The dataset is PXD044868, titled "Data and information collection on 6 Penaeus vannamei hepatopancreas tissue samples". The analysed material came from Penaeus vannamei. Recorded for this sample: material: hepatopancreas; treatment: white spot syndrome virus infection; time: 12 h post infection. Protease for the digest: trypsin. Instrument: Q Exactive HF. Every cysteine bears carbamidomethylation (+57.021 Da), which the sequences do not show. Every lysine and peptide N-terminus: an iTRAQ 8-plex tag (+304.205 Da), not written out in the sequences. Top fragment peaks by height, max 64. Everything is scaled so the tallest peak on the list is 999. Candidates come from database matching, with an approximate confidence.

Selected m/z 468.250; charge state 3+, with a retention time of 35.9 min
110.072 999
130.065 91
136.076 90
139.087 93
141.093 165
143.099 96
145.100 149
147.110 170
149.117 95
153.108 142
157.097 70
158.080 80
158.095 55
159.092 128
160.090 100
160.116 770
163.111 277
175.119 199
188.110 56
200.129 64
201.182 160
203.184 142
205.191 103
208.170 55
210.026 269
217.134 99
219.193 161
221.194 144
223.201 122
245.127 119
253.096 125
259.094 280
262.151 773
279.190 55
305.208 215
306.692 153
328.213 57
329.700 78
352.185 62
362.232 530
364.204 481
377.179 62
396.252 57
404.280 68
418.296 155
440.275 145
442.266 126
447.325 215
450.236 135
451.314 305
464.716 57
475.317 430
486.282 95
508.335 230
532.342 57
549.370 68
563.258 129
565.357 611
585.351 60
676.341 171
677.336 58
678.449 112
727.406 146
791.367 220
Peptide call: GIHDLWDSR [0.99]
Elemental formula: C55[13C]7H95N18[15N]O18
Calculated monoisotopic mass: 1401.7308 Da
Intensity explained: 41%
Source protein: 1,4-alpha-glucan branching enzyme (C7M84_001798, A0A3R7PWQ4)
Position in protein: 307-315
Assignments: imm H = 110.072, y1-NH3 = 158.095, imm W = 159.092, y1 = 175.119, y2-NH3 = 245.127, y2 = 262.151, b3 2+ = 306.692, b1 = 362.232, b4 2+ = 364.204, y3 = 377.179, a2 = 447.325, y7 2+ = 464.716, b2 = 475.317, y4 = 563.258, y5 = 676.341, b4 = 727.406, y6 = 791.367